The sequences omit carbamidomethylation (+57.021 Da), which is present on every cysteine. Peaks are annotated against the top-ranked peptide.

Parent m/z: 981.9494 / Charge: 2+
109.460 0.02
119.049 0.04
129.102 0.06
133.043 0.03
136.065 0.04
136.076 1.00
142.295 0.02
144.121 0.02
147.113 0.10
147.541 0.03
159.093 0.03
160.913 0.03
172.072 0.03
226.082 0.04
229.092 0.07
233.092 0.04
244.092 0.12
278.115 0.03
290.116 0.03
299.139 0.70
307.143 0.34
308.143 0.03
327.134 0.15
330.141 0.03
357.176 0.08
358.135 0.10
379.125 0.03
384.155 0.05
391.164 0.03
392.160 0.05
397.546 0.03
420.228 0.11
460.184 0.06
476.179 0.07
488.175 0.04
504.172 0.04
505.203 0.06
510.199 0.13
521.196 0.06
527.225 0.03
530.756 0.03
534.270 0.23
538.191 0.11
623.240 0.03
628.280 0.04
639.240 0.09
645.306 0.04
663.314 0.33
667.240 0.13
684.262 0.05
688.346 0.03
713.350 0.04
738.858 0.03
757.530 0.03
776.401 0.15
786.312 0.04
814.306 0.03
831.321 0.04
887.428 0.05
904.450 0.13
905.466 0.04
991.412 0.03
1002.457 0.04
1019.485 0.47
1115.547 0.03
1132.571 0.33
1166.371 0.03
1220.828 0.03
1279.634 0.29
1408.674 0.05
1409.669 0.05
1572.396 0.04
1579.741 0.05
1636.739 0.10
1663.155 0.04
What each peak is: [(129.102, "y1-H2O"), (133.043, "C(cam) immonium"), (136.076, "Y immonium"), (147.113, "y1"), (172.072, "internal GN"), (226.082, "internal NE-H2O"), (229.092, "internal GGN"), (244.092, "internal NE"), (278.115, "internal YGG"), (290.116, "y2-NH3"), (299.139, "a2"), (307.143, "y2"), (327.134, "b2"), (357.176, "internal IDQ"), (358.135, "internal GGNE"), (384.155, "b3"), (391.164, "internal NEF"), (392.160, "internal YGGN"), (420.228, "y3"), (534.270, "y4"), (538.191, "b5-NH3"), (645.306, "y5-H2O"), (663.314, "y5"), (667.240, "b6-NH3"), (684.262, "b6"), (776.401, "y6"), (814.306, "b7-NH3"), (831.321, "b7"), (887.428, "y7-NH3"), (904.450, "y7"), (1002.457, "y8-NH3"), (1019.485, "y8"), (1115.547, "y9-NH3"), (1132.571, "y9"), (1279.634, "y10"), (1408.674, "y11"), (1409.669, "y11 isotope"), (1579.741, "y13")]
Candidate sequences:
#1 YYGGNEFIDQIENLCK | 0.99
Calculated mass: 1961.8829 Da
Precursor mass error: +0.7 ppm
Bonds covered: 13 of 15
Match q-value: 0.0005
Protein match: Serine hydroxymethyltransferase (LOC112292574, A9TQS1)
Position in protein: 74-89
Observed mass: 1961.884 Da
Residues whose order the peaks leave open: G4-N5

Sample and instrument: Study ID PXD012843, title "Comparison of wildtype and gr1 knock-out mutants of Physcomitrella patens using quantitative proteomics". Source species: Physcomitrium patens. Sample details: material: protonema; treatment: low light; mixed genotypes: wild type background (plastid roGFP2 sensor line) and gr1 knockout. Digestion of the proteins employed trypsin. The spectra come from Q Exactive, and fragmentation was by HCD.